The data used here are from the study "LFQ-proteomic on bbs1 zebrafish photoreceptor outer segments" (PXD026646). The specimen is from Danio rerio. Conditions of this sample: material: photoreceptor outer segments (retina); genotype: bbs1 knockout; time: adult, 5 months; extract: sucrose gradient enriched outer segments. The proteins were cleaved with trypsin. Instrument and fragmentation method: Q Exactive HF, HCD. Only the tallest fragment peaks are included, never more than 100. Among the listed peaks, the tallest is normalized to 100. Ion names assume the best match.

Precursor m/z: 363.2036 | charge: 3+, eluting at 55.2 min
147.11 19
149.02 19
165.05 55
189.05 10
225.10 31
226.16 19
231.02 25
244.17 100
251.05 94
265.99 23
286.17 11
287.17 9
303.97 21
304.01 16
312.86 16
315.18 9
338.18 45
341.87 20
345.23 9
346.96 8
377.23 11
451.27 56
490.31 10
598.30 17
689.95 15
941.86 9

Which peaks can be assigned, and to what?
147.11	y(1)
225.10	b(2)
226.16	y(2)-H2O
244.17	y(2)
338.18	b(3)
341.87	p-CH4SO+++
451.27	b(4)
490.31	y(4)
598.30	b(5)

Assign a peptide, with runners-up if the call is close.
SHILM[+15.9949]FVPK
Estimated confidence: 99%

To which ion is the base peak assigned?
That's y(2) at m/z 244.17, in other words the last 2 residues (PK), charge 1+.

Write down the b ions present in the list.
b2, b3, b4 and b5.

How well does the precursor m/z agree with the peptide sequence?
Theoretical m/z = 363.2038, thus error = -0.6 ppm.